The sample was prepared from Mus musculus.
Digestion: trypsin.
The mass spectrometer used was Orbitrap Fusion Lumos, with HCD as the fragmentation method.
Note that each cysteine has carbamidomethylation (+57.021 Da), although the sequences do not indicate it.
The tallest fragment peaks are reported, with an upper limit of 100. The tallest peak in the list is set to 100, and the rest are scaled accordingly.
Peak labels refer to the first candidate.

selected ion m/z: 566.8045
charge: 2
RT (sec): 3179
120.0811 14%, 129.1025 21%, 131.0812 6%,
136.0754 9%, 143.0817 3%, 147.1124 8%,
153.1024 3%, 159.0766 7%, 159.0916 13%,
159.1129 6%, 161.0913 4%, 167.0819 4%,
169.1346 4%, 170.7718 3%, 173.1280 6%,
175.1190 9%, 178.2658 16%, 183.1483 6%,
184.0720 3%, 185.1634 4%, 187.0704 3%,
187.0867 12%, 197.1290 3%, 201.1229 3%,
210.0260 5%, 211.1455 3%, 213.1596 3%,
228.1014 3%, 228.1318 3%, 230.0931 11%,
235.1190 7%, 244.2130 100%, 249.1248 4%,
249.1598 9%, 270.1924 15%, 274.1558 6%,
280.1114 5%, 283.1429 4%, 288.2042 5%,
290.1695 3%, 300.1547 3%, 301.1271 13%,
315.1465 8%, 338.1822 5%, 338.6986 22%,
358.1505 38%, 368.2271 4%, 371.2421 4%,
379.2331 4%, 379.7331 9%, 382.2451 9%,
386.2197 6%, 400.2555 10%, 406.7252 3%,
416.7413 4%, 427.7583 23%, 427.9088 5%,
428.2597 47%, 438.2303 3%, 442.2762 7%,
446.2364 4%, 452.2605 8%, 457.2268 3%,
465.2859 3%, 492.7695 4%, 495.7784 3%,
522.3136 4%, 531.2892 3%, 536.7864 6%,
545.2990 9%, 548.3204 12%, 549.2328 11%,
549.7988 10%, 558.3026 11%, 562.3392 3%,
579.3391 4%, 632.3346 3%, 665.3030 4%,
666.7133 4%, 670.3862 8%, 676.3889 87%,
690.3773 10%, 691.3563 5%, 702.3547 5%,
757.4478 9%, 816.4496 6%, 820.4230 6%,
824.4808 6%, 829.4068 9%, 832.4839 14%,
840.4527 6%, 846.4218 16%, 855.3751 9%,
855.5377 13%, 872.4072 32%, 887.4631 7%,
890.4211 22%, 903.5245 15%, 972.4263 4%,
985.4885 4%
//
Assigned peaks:
| m/z | ion |
|---|---|
| 159.0916 | Imm-W |
| 175.1190 | y1 |
| 230.0931 | b1 |
| 290.1695 | y5^2 |
| 301.1271 | b2 |
| 338.6986 | y6^2 |
| 358.1505 | b3 |
| 371.2421 | y3 |
| 416.7413 | y8^2 |
| 442.2762 | y4 |
| 452.2605 | y9^2 |
| 457.2268 | b4 |
| 579.3391 | y5 |
| 676.3889 | y6 |
| 832.4839 | y8 |
| 903.5245 | y9 |
Top candidate: [+43.0058]-WAGVPHAPVR (strong, 90%)
PTMs: carbamylation on the N-terminus; Theoretical neutral mass: 1131.5938 Da; Error: +0.6 ppm; Cleavages seen: 8 of 9; Taxon: Mus musculus